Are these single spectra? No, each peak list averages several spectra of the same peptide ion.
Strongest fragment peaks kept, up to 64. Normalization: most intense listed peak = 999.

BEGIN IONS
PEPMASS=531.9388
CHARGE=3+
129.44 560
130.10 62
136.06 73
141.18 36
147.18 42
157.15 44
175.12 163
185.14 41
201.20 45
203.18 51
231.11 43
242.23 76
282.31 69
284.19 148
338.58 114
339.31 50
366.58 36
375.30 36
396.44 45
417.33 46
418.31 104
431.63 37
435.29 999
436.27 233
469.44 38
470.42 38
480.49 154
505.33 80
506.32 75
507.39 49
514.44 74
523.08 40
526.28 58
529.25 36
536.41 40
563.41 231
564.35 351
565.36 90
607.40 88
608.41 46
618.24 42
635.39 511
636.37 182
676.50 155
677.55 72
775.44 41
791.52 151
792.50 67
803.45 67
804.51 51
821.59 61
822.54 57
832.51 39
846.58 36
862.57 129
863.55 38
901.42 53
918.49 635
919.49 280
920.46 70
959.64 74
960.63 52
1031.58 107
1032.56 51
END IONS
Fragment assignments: {"136.06": "Y immonium", "157.15": "y1-H2O", "175.12": "y1", "396.44": "y6²⁺", "418.31": "y3-NH3 or b3-NH3", "435.29": "y3 or b3", "480.49": "y8²⁺", "563.41": "y4", "564.35": "b4", "565.36": "b4 13C", "607.40": "a5", "635.39": "b5", "636.37": "b5 13C", "676.50": "y5", "677.55": "y5 13C", "791.52": "y6", "792.50": "y6 13C", "803.45": "b7", "862.57": "y7", "863.55": "y7 13C", "901.42": "b8-NH3", "918.49": "b8", "919.49": "b8 13C", "959.64": "y8", "960.63": "y8 13C", "1031.58": "b9", "1032.56": "b9 13C"}
Sequence: RYDEAPADLKPYR
Confidence: 0.99
Modifications: none

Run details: Sample origin: Zea mays. Fragmentation: HCD. Fragments were measured at unit resolution, so match them within 0.5 m/z.